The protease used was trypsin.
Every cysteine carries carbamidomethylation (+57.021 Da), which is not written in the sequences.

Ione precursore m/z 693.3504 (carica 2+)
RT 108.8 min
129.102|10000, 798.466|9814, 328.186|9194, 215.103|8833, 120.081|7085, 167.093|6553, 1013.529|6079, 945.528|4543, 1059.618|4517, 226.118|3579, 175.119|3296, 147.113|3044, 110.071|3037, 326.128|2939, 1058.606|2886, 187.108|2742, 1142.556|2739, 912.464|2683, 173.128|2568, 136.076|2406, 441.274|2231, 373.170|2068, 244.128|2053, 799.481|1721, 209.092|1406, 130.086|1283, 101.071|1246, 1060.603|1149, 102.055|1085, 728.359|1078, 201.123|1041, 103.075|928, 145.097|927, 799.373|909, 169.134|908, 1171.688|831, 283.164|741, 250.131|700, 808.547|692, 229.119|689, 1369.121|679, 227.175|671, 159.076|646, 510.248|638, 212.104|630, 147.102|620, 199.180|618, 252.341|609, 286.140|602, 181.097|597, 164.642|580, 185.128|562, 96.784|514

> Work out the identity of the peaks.
175.119 (y1), 728.359 (y5), 912.464 (y7), 1013.529 (y8), 1142.556 (y9), 244.128 (b2), 373.170 (b3), 226.118 (b2-H2O), 102.055 (imm E), 120.081 (imm F)

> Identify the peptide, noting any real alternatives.
DKETLACFFVR
Estimated confidence: 98%
Likely interfering peptide: DVILFPAMRPVK [z=2] - 147.113 (y1), 215.103 (b2), 328.186 (b3), 798.466 (y7), 945.528 (y8), 1058.606 (y9)